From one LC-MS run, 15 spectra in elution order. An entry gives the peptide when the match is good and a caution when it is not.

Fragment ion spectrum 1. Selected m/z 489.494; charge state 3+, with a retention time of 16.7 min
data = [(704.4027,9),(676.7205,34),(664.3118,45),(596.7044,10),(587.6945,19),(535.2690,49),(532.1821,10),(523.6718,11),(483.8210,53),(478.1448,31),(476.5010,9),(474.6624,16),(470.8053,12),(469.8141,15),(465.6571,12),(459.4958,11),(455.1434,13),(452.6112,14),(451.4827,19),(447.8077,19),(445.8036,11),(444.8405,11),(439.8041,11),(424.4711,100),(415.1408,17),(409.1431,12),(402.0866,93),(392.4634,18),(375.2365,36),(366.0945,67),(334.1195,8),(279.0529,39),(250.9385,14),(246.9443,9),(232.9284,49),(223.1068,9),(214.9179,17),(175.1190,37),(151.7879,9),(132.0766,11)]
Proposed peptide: NC[+57.0215]EDMDEC[+57.0215]SIR and a calcium ion in place of two protons (+37.947 Da), position not fixed by the fragments
Assignment confidence: good
Peak annotations:
  175.1190 y1
  375.2365 y3
  409.1431 y6++
  451.4827 y10+++
  465.6571 y7-H2O++
  474.6624 y7++
  483.8210 precursor-NH3+++
  523.6718 y8-NH3++
  532.1821 y8++
  535.2690 y4
  587.6945 y9-H2O++
  596.7044 y9++
  664.3118 y5
  676.7205 y10++

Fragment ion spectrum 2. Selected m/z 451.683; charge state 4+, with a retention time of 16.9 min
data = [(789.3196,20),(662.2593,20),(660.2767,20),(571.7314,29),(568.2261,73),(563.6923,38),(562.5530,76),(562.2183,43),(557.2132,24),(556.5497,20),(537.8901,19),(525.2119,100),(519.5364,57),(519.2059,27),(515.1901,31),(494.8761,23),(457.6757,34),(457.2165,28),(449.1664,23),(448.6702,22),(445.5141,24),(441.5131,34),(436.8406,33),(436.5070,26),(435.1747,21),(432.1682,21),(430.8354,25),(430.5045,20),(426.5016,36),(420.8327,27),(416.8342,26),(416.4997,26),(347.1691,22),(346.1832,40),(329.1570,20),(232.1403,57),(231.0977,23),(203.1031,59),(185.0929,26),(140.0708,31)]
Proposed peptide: TEC[+57.0215]RDIDEC[+57.0215]LQNGR with a calcium ion in place of two protons (+37.947 Da) (unlocalised)
Assignment confidence: good
Peak annotations:
  203.1031 a2
  231.0977 b2
  232.1403 y2
  329.1570 y3-NH3
  346.1832 y3
  432.1682 int(C[+57.0215]RD)
  448.6702 y7-H2O++
  449.1664 y7-NH3++
  457.2165 y4-NH3
  457.6757 y7++
  515.1901 y8++
  525.2119 y12+++
  568.2261 y13+++
  571.7314 y9++
  662.2593 b5

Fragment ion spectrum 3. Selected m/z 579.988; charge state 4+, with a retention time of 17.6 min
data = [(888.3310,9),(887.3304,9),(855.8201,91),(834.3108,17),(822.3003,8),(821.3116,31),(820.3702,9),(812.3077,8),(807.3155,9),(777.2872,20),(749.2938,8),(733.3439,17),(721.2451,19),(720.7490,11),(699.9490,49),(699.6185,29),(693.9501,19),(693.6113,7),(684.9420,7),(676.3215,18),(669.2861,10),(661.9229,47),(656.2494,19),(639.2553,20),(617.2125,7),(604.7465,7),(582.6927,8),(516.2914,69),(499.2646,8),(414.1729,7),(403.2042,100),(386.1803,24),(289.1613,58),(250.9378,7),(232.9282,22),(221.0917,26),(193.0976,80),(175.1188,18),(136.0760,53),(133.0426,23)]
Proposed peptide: GYIGTHC[+57.0215]GQPVC[+57.0215]ESGC[+57.0215]LNGGR and a calcium ion in place of two protons (+37.947 Da), position not fixed by the fragments
Assignment confidence: tentative
Peak annotations:
  133.0426 imm(C(cam))
  136.0760 imm(Y)
  175.1188 y1
  193.0976 a2
  221.0917 b2
  289.1613 y3
  386.1803 y4-NH3
  403.2042 y4
  499.2646 y5-NH3
  516.2914 y5
  661.9229 y18+++
  676.3215 y6
  699.6185 y19+++
  699.9490 y19+++ isotope
  733.3439 y7
  749.2938 b13++
  812.3077 b15-H2O++
  820.3702 y8
  821.3116 b15++

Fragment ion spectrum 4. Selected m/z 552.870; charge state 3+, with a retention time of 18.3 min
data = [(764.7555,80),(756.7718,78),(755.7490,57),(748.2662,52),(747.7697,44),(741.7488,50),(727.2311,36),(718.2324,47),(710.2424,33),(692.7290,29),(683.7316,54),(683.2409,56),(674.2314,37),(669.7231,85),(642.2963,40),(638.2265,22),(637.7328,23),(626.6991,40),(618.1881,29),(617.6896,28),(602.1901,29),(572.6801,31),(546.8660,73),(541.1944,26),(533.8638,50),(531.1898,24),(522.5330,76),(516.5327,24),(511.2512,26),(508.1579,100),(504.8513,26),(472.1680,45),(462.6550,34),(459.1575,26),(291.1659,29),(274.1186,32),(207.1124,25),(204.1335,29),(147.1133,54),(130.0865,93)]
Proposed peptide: GSFIC[+57.0215]HC[+57.0215]DMGYSGK with a calcium ion in place of two protons (+37.947 Da) (unlocalised)
Assignment confidence: good
Peak annotations:
  130.0865 y1-NH3
  147.1133 y1
  204.1335 y2
  274.1186 b3-H2O
  291.1659 y3
  504.8513 y12+++
  508.1579 b8++
  511.2512 y5
  533.8638 y13+++
  546.8660 precursor-H2O+++
  602.1901 b10++
  617.6896 y10-H2O++
  618.1881 y10-NH3++
  626.6991 y10++
  642.2963 y6
  674.2314 y11-H2O++
  683.2409 y11++
  683.7316 b11++
  718.2324 b12-H2O++
  727.2311 b12++
  747.7697 y12-H2O++
  748.2662 y12-NH3++
  755.7490 b13++
  756.7718 y12++

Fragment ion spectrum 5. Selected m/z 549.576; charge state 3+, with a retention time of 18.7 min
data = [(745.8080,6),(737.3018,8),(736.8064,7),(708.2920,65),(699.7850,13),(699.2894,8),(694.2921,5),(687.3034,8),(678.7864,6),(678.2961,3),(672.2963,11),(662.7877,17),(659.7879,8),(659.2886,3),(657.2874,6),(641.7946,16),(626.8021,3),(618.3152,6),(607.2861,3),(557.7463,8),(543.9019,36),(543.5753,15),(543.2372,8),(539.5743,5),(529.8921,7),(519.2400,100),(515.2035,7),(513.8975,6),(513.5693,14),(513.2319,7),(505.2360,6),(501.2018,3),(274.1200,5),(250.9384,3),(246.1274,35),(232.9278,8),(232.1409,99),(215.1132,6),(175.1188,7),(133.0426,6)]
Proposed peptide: no reliable match

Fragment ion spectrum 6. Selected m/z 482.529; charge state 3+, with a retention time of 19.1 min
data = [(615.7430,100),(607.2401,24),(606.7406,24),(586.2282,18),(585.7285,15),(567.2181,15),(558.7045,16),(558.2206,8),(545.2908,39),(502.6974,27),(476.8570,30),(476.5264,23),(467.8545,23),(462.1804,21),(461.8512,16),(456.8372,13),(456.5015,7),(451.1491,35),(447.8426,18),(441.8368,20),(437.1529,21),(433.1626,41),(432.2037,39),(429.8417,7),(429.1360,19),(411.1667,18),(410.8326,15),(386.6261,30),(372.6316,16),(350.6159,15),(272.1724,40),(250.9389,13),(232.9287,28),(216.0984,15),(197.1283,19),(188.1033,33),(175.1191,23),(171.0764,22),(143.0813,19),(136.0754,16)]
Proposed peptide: NTPEYEELC[+57.0215]PR, carrying a calcium ion in place of two protons (+37.947 Da) at an undetermined site
Assignment confidence: good
Peak annotations:
  136.0754 imm(Y)
  175.1191 y1
  188.1033 a2
  216.0984 b2
  272.1724 y2
  410.8326 y9+++
  411.1667 y9+++ isotope
  432.2037 y3
  476.5264 precursor-H2O+++
  476.8570 precursor-NH3+++
  502.6974 y7++
  545.2908 y4
  558.7045 y8-NH3++
  567.2181 y8++
  606.7406 y9-H2O++
  607.2401 y9-H2O++ isotope
  615.7430 y9++

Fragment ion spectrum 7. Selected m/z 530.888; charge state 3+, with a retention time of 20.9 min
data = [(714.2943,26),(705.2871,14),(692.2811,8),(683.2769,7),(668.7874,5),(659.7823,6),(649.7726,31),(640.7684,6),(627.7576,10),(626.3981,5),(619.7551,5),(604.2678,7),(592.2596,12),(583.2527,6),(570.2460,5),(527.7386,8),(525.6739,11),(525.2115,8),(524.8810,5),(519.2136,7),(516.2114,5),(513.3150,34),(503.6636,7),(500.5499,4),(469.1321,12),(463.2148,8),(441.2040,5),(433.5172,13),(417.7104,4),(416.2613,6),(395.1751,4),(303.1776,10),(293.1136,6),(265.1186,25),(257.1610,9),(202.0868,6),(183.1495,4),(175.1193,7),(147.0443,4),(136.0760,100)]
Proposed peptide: YEDEEC[+57.0215]TLPIAGR plus a calcium ion in place of two protons (+37.947 Da), site not determined
Assignment confidence: good
Peak annotations:
  136.0760 imm(Y)
  175.1193 y1
  257.1610 y5++
  265.1186 a2
  293.1136 b2
  303.1776 y3
  395.1751 y10+++
  416.2613 y4
  433.5172 y11+++
  513.3150 y5
  524.8810 precursor-H2O+++
  525.2115 precursor-NH3+++
  527.7386 y9++
  583.2527 y10-H2O++
  592.2596 y10++
  626.3981 y6
  640.7684 y11-H2O++
  649.7726 y11++
  705.2871 y12-H2O++
  714.2943 y12++

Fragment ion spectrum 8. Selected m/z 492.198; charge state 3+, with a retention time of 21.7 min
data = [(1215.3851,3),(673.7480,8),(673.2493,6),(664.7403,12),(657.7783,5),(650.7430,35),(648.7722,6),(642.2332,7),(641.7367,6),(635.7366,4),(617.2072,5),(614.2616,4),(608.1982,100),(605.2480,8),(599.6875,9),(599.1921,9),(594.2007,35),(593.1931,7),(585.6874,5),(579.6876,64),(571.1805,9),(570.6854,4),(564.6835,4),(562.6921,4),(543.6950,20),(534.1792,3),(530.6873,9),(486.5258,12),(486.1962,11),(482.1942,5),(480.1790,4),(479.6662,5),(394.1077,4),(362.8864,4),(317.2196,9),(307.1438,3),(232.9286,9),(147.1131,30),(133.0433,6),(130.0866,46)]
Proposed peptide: C[+57.0215]SC[+57.0215]SPGWIGDGIK with a calcium ion in place of two protons (+37.947 Da) (unlocalised)
Assignment confidence: tentative
Peak annotations:
  130.0866 y1-NH3
  133.0433 a1
  147.1131 y1
  317.2196 y3
  486.1962 precursor-H2O+++
  486.5258 precursor-NH3+++
  614.2616 y11++
  648.7722 y12-H2O++
  657.7783 y12++
  1215.3851 b11

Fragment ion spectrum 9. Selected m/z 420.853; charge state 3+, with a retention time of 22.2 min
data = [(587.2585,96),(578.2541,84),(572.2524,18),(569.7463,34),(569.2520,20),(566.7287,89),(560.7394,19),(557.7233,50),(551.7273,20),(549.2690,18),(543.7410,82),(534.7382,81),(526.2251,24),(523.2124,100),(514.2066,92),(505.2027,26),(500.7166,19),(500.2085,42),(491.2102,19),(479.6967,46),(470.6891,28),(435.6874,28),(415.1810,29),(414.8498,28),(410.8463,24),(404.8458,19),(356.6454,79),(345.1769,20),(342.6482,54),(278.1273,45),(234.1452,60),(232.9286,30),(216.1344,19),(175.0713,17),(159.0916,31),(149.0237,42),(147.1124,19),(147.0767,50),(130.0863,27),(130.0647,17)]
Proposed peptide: SSSGLLEWESK, carrying a calcium ion in place of two protons (+37.947 Da) at an undetermined site
Assignment confidence: good
Peak annotations:
  130.0863 y1-NH3
  147.0767 a2
  147.1124 y1
  159.0916 imm(W)
  175.0713 b2
  216.1344 y2-H2O
  234.1452 y2
  345.1769 y3-H2O
  414.8498 precursor-H2O+++
  415.1810 precursor-H2O+++ isotope
  534.7382 y9-H2O++
  543.7410 y9++
  549.2690 y4
  578.2541 y10-H2O++
  587.2585 y10++

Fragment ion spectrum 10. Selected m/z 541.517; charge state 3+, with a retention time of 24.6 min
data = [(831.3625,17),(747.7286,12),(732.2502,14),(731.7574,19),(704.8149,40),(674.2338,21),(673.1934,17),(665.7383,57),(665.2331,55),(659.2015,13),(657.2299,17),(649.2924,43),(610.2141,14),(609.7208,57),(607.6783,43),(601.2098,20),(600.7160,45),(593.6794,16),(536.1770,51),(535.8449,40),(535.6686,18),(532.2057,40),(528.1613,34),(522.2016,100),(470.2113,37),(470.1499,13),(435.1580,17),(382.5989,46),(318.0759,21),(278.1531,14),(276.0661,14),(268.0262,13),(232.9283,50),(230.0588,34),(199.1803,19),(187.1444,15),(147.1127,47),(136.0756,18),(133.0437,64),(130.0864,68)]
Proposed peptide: C[+57.0215]DEGYESGFMMMK with a calcium ion in place of two protons (+37.947 Da); the site is not settled
Assignment confidence: good
Peak annotations:
  130.0864 y1-NH3
  133.0437 a1
  136.0756 imm(Y)
  147.1127 y1
  276.0661 b2
  278.1531 y2
  535.8449 precursor-NH3+++
  536.1770 precursor-NH3+++ isotope
  600.7160 y10-H2O++
  601.2098 y10-NH3++
  609.7208 y10++
  665.2331 y11-H2O++
  665.7383 y11-NH3++
  674.2338 y11++
  731.7574 y12++
  831.3625 y7

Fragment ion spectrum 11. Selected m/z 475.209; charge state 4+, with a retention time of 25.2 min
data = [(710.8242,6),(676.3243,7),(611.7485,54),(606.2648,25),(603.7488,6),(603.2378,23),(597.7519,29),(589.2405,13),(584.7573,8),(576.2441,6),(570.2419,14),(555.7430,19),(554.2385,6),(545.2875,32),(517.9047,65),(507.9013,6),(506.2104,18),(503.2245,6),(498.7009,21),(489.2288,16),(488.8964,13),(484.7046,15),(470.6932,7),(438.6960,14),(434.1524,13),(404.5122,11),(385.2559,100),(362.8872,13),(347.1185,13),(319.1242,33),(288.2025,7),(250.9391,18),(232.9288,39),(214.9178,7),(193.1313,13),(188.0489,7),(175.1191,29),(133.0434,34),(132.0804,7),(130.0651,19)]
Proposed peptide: C[+57.0215]WSPGVTVAPEMC[+57.0215]PIR plus a calcium ion in place of two protons (+37.947 Da), site not determined
Assignment confidence: good
Peak annotations:
  133.0434 a1
  175.1191 y1
  193.1313 y3++
  288.2025 y2
  319.1242 a2
  347.1185 b2
  385.2559 y3
  434.1524 b3
  470.6932 y7++
  506.2104 y8++
  545.2875 y4
  555.7430 y9++
  597.7519 y10-NH3++
  606.2648 y10++
  676.3243 y5

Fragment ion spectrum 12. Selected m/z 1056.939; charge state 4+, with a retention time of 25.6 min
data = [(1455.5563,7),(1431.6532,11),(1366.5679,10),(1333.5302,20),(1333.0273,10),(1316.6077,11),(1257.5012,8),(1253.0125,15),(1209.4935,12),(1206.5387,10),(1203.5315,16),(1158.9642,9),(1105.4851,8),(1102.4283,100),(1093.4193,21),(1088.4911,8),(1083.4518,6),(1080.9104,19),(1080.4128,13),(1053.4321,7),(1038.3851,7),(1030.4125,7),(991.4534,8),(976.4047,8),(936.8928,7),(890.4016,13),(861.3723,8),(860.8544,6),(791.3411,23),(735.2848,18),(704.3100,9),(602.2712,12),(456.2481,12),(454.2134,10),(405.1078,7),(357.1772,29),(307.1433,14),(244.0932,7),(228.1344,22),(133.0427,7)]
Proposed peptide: LNEVSQKC[+57.0215]EDIDEC[+57.0215]STIPGIC[+57.0215]EGGEC[+57.0215]TNTVSSYFC[+57.0215]K with a potassium ion in place of a proton (+37.956 Da) (unlocalised)
Assignment confidence: good
Peak annotations:
  133.0427 imm(C(cam))
  228.1344 b2
  244.0932 int(NE)
  307.1433 y2
  357.1772 b3
  405.1078 int(C[+57.0215]ED)
  454.2134 y3
  456.2481 b4
  602.2712 b10++
  704.3100 y5
  791.3411 y6
  860.8544 b14++
  890.4016 y7
  991.4534 y8
  1088.4911 b9
  1093.4193 y19-H2O++
  1102.4283 y19++
  1105.4851 y9
  1158.9642 y20++
  1203.5315 b10
  1206.5387 y10
  1209.4935 y21++
  1253.0125 y22++
  1316.6077 b11
  1333.0273 y23++
  1333.5302 y23++ isotope
  1366.5679 y11
  1431.6532 b12

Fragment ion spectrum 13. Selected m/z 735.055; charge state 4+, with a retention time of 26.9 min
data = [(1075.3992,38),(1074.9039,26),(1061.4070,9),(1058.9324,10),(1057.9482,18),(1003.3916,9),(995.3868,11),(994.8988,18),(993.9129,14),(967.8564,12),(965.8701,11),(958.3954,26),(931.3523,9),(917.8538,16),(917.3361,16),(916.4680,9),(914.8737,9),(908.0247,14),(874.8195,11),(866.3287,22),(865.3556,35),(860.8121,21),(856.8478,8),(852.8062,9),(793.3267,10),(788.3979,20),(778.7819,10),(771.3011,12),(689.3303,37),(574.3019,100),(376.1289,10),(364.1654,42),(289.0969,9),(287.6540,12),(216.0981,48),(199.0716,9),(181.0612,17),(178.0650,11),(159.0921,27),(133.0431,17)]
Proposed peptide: unidentified

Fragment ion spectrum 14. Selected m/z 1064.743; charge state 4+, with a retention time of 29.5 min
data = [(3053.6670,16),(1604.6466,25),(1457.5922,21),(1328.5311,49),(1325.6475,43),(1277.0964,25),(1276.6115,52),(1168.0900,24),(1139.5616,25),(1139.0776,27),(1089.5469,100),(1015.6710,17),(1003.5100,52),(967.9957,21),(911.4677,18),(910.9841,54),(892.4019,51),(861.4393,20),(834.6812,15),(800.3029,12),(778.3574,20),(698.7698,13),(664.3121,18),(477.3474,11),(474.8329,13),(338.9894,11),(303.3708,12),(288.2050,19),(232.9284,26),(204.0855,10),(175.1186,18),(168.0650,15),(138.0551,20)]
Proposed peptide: GRLSLQNTAEIQHC[+57.0215]LVNAGDVGC[+57.0215]GVFEC[+57.0215]FENNSC[+57.0215]EIR selected as M+2
Assignment confidence: good
Calculated mass: 4252.9147 Da
Explained intensity: 62%
Order not shown by the fragments: G1-L15, G19-D20, G22-V25, C28-E30, S33-E35
Peak annotations:
  175.1186 y1
  288.2050 y2
  664.3121 y5
  778.3574 y6
  861.4393 b15++
  892.4019 y7
  910.9841 b16++
  967.9957 b17++
  1003.5100 b18++
  1089.5469 b20++
  1139.0776 b21++
  1325.6475 b25++
  1328.5311 y10
  1457.5922 y11
  1604.6466 y12

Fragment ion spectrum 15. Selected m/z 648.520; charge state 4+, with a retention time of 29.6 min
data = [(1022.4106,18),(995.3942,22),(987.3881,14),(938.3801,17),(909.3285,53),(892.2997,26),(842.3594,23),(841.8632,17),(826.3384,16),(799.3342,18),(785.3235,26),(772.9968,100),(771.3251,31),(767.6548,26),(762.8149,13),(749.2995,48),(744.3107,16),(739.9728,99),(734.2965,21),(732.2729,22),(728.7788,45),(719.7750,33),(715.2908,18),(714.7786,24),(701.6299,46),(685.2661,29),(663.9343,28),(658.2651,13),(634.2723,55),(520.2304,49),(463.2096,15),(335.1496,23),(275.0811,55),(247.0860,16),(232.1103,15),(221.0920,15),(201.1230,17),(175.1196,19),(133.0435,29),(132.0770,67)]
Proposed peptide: NC[+57.0215]VDINEC[+57.0215]VLNSLLC[+57.0215]DNGQC[+57.0215]R with a potassium ion in place of a proton (+37.956 Da); the site is not settled
Assignment confidence: good
Peak annotations:
  133.0435 imm(C(cam))
  175.1196 y1
  232.1103 y3++
  247.0860 a2
  275.0811 b2
  335.1496 y2
  463.2096 y3
  520.2304 y4
  634.2723 y5
  732.2729 y6-NH3
  749.2995 y6
  892.2997 y7-NH3
  909.3285 y7
  938.3801 y15++
  995.3942 y16++
  1022.4106 y8

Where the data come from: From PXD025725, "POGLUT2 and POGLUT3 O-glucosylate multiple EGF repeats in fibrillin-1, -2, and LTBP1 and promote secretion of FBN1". The sample originates from Homo sapiens. Purified proteins reduced (TCEP/urea), alkylated with iodoacetamide, trypsin digested, ZipTip C18 desalted; nano-LC on EasySpray PepMap C18, 30 min gradient, Q Exactive positive mode, top-10 HCD DDA. The sample: strain: HEK293T; material: recombinant protein purified from conditioned medium; genotype: POGLUT2 and POGLUT3 double knockout; protein: FBN1 N-terminal fragment. Enzyme used for proteolysis: trypsin. Peptides were fragmented with HCD and the spectra were recorded on Q Exactive.